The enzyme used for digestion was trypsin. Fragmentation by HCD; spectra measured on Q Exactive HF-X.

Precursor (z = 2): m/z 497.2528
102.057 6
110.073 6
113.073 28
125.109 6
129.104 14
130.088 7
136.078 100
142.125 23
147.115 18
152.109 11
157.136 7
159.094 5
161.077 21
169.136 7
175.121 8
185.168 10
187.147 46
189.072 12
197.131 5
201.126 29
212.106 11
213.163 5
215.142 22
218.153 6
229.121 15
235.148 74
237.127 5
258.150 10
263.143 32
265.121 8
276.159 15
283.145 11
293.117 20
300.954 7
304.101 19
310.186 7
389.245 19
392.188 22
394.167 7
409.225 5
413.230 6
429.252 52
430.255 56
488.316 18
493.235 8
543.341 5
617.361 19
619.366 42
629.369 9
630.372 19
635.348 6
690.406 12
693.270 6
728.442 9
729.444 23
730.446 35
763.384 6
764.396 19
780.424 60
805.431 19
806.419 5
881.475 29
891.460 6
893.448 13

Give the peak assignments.
y1 +R at 175.121 | y3 +AY at 409.225 | y5 +PL at 619.366 | y5²⁺ at 310.186 | y6 +A at 690.406 | y7 +D at 805.431 | b2 +GM at 189.072 | b3 +D at 304.101 | a2 at 161.077 | Y immonium at 136.078

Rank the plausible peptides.
GMDAPLAYR (almost certain, 99%)

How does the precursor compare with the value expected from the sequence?
The theoretical m/z is 497.2448, which gives an error of +16.2 ppm.

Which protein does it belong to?
Replication-associated recombination protein A (rarA, A0A2X0QDE6, Brochothrix thermosphacta), residues 2 to 10.

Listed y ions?
y1, y3, y5, y6 and y7.